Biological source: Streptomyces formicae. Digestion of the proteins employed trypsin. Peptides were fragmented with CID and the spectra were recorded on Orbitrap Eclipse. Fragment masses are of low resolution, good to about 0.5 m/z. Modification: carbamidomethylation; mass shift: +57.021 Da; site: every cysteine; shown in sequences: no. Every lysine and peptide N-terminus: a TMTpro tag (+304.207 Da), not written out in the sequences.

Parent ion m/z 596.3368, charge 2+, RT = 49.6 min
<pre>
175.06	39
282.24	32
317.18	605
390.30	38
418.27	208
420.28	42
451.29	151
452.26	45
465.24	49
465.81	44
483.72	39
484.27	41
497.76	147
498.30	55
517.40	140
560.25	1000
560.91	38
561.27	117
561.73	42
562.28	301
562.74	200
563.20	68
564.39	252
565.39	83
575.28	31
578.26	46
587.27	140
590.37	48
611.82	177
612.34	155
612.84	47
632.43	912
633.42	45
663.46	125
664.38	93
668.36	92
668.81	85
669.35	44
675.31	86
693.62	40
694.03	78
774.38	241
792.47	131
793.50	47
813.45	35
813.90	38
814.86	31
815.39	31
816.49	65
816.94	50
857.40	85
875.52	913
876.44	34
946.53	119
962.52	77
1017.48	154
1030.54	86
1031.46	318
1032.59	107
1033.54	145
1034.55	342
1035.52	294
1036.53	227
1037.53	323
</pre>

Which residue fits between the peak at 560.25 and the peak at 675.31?
The observed gap, 115.06, agrees with the residue mass of aspartate (D), 115.03.

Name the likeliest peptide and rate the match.
LVDGADAAR, 0.99

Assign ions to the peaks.
175.06 y1
317.18 y3
390.30 a1
418.27 b1
517.40 b2
560.25 y6
587.27 prec-H2O(2+)
632.43 b3
633.42 b3 M+1
675.31 y7
774.38 y8
857.40 b6-H2O
875.52 b6
876.44 b6 M+1
946.53 b7
1017.48 b8

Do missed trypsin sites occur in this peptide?
It has none.

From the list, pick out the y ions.
y1, y3, y6, y7 and y8.

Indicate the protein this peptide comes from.
Dihydrolipoamide acetyltransferase component of pyruvate dehydrogenase complex (sucB, A0ABY3WPU2), residues 564 to 572; number of other genes with the same peptide: 1.

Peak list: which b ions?
b1, b2, b3, b6, b7 and b8.